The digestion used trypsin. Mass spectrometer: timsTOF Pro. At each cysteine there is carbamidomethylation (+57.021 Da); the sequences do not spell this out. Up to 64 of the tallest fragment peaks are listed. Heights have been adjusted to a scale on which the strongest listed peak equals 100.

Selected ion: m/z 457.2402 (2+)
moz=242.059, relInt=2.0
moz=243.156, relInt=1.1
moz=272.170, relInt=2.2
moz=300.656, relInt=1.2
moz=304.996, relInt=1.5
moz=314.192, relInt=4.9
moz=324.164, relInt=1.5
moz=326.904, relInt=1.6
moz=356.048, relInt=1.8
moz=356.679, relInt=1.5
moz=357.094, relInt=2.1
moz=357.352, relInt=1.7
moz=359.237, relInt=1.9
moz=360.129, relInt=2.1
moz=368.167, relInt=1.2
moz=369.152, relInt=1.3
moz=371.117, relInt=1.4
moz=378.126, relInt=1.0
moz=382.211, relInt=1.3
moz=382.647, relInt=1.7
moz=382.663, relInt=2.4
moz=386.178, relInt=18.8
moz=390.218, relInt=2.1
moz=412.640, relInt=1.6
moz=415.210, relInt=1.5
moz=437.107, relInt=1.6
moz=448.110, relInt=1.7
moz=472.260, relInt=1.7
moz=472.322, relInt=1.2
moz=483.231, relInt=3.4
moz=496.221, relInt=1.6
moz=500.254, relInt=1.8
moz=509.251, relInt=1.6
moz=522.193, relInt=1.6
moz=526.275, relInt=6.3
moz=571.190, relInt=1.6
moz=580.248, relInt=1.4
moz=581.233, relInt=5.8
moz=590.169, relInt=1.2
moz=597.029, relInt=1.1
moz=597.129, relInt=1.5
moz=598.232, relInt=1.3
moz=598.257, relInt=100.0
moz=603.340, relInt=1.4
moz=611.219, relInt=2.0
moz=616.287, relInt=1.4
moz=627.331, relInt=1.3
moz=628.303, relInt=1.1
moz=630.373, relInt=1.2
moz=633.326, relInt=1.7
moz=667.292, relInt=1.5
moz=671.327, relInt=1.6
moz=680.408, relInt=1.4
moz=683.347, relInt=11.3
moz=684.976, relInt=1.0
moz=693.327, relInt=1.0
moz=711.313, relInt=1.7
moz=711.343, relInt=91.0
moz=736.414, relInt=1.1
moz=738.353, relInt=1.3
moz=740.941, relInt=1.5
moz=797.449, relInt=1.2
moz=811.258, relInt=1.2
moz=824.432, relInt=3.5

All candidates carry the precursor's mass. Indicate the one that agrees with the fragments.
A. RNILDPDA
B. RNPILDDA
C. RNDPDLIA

Candidate C: RNDPDLIA. The b and y ion matches total 1 for A, 1 for B and 5 for C.

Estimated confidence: very high, 99%
Marked peaks:
  243.16 a2
  368.17 b3-H2O
  369.15 b3-NH3
  386.18 b3
  483.23 b4
  580.25 b5-H2O
  581.23 b5-NH3
  598.26 b5
  683.35 a6
  693.33 b6-H2O
  711.34 b6
  824.43 b7